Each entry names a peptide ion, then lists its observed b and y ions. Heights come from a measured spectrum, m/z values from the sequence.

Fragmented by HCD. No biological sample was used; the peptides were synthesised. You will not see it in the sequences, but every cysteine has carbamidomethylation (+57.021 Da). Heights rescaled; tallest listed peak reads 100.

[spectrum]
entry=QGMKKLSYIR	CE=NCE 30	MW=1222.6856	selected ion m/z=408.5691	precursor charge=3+
n	m/e	I (%)	ion
1	175.119	32	y1
2	186.087	9	b2
3	269.653	2	y4++
4	288.203	25	y2
5	317.128	2	b3
6	343.705	3	b6++
7	387.221	6	b7++
8	390.242	13	y6++
9	451.266	37	y3
10	454.290	38	y7++
11	519.810	11	y8++
12	538.298	100	y4
13	548.321	95	y9++
14	573.318	7	b5
15	651.382	65	y5
16	686.402	1	b6
17	779.477	50	y6
18	907.572	9	y7

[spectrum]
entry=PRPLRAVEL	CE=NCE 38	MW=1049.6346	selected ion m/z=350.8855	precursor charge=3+
n	m/e	I (%)	ion
1	132.102	35	y1
2	254.161	32	b2
3	310.703	100	b5++
4	346.222	27	b6++
5	351.214	2	b3
6	395.756	7	b7++
7	460.277	3	b8++
8	464.298	7	b4
9	620.399	2	b5
10	691.436	4	b6

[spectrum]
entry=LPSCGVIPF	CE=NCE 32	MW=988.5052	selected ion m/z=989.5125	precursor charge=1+
n	m/e	I (%)	ion
1	166.086	2	y1
2	211.144	7	b2
3	263.139	21	y2
4	298.176	4	b3
5	376.223	5	y3
6	458.207	6	b4
7	515.228	13	b5
8	614.297	100	b6
9	692.344	1	y6
10	727.381	24	b7
11	824.433	2	b8

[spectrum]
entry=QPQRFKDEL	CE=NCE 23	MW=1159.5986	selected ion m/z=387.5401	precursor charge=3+
n	m/e	I (%)	ion
1	132.102	51	y1
2	226.119	2	b2
3	261.145	2	y2
4	393.224	2	b6++
5	404.222	36	y6++
6	450.738	11	b7++
7	468.251	11	y7++
8	504.266	9	y4
9	515.259	100	b8++
10	516.777	45	y8++
11	651.335	6	y5
12	657.347	23	b5

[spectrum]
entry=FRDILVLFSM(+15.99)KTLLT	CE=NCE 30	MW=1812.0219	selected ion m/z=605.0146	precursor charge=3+
n	m/e	I (%)	ion
1	120.066	46	y1
2	233.150	15	y2
3	304.177	2	b2
4	323.190	3	b5++
5	372.724	4	b6++
6	405.225	5	y7++
7	419.204	3	b3
8	429.266	6	b7++
9	478.760	2	y8++
10	532.288	11	b4
11	575.376	7	y5
12	645.372	50	b5
13	683.881	2	b11++
14	722.412	6	y6
15	734.405	33	b12++
16	744.440	100	b6
17	755.433	3	y13++
18	790.947	21	b13++
19	809.444	19	y7
20	833.484	4	y14++
21	847.489	5	b14++
22	857.524	62	b7
23	956.512	11	y8
24	1004.593	18	b8
25	1069.596	3	y9
26	1091.625	3	b9
27	1238.660	4	b10

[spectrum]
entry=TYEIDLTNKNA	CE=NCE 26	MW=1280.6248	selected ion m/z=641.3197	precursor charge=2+
n	m/e	I (%)	ion
1	204.098	9	y2
2	265.118	93	b2
3	332.193	11	y3
4	394.161	90	b3
5	446.236	15	y4
6	507.245	10	b4
7	547.283	26	y5
8	596.796	5	b10++
9	622.272	14	b5
10	660.367	18	y6
11	735.356	6	b6
12	775.394	67	y7
13	836.404	5	b7
14	888.479	63	y8
15	1017.521	100	y9
16	1078.542	5	b9
17	1180.584	4	y10

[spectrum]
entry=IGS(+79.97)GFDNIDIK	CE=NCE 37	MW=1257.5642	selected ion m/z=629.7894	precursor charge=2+
n	m/e	I (%)	ion
1	147.113	78	y1
2	171.113	21	b2
3	260.197	100	y2
4	338.111	8	b3
5	375.224	49	y3
6	432.727	2	y7++
7	488.308	15	y4
8	542.201	7	b5
9	602.351	39	y5
10	717.378	54	y6
11	864.446	21	y7
12	921.468	17	y8